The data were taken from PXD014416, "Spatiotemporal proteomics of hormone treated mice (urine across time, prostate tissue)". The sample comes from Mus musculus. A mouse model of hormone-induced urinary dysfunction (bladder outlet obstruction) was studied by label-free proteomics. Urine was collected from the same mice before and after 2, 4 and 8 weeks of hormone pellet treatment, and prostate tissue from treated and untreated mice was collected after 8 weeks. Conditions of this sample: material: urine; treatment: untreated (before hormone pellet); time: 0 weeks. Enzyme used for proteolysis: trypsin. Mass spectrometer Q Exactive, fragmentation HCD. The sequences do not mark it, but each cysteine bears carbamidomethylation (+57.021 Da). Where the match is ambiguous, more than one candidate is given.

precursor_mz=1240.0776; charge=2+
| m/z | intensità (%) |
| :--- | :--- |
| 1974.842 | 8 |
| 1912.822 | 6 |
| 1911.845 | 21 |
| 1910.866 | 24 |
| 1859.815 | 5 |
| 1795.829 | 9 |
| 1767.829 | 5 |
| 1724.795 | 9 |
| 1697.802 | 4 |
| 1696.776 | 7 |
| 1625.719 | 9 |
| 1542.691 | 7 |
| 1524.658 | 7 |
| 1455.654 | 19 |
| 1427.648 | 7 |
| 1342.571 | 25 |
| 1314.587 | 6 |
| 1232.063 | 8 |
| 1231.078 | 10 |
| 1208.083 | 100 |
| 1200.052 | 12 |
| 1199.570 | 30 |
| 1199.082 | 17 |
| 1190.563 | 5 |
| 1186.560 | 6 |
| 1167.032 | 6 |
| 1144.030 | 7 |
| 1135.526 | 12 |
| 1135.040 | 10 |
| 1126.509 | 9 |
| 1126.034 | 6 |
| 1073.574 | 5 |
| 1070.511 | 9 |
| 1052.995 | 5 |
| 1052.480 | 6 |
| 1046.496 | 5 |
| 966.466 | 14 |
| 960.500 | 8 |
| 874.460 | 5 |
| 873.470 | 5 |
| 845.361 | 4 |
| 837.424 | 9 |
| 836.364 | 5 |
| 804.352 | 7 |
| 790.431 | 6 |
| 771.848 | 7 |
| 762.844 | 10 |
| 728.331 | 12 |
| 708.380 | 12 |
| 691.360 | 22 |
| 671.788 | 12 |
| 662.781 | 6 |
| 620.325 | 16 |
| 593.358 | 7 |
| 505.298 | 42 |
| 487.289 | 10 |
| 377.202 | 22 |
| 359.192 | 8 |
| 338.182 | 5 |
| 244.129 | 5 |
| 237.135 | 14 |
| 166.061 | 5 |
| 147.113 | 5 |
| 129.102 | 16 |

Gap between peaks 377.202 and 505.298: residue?
The two peaks differ by 128.096; this matches lysine (K), residue mass 128.095.

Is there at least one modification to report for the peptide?
Yes, the peptide bears oxidation on M14.

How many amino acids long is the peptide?
Number of residues: 21.

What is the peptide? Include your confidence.
VHTVRDEECSELSM(+15.99)VADKTEK (0.99)

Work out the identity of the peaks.
129.102 is y1-H2O, 147.113 is y1, 237.135 is b2, 244.129 is int. DK, 338.182 is b3, 359.192 is y3-H2O, 377.202 is y3, 487.289 is y4-H2O, 505.298 is y4, 593.358 is b5, 620.325 is y5, 662.781 is b11-H2O(2+), 671.788 is b11(2+), 691.360 is y6, 708.380 is b6, 728.331 is b12(2+), 762.844 is b13-H2O(2+), 771.848 is b13(2+), 790.431 is y7, 836.364 is b14-H2O(2+), 837.424 is b7, 845.361 is b14(2+), 873.470 is y8-CH4SO, 960.500 is y9-CH4SO, 966.466 is b8, 1167.032 is b20(2+), 1208.083 is prec-CH4SO(2+), 1231.078 is prec-H2O(2+), 1342.571 is b11, 1455.654 is b12, 1542.691 is b13, 1625.719 is y14-NH3, 1724.795 is b15-CH4SO, 1795.829 is b16-CH4SO, 1859.815 is b16, 1910.866 is b17-CH4SO, 1974.842 is b17

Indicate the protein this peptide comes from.
Major urinary protein 17 (Mup17, B5X0G2), residues 74 to 94; it is shared, with other genes numbering 4.

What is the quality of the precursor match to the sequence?
The deviation from the calculated m/z of 1240.0756 is +1.6 ppm.

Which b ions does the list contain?
b2, b3, b5, b6, b7, b8, b11, b12, b13, b14, b16, b17 and b20.

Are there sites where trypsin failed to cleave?
Yes: after R5 and K18 (2 in all).